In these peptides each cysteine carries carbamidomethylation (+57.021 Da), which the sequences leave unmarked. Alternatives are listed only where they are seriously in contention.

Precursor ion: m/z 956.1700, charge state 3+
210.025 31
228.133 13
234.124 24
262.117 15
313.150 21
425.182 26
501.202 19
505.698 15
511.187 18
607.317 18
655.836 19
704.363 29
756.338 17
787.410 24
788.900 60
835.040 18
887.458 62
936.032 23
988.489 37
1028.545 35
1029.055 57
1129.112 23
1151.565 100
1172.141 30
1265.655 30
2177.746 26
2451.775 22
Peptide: NFYVSTVGQRPPLPPPPATCDLNVVK, fairly high
PTMs: only the fixed ones
Precursor error: +1.2 ppm
Cleavages seen: 8 of 25
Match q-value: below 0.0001
Source protein: C-type LECtin (hrg-11.3, G5ECR0)
Residues: 1887-1912
Precursor neutral mass: 2865.488 Da
Peak identities: a2 (234.124) | b2 (262.117) | b3 (425.182) | y11++ (607.317) | y12++ (655.836) | y13++ (704.363) | y17++ (936.032) | y19++ (1028.545) | y19++ isotope (1029.055) | y22++ (1172.141)

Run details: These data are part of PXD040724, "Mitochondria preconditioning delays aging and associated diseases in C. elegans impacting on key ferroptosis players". The sample analysed here came from Caenorhabditis elegans. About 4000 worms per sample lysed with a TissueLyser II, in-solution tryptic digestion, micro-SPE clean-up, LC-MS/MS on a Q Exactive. Sample conditions: material: whole worms; extract: tryptic digest of worm lysate. Enzyme used for proteolysis: trypsin. MS used: Q Exactive.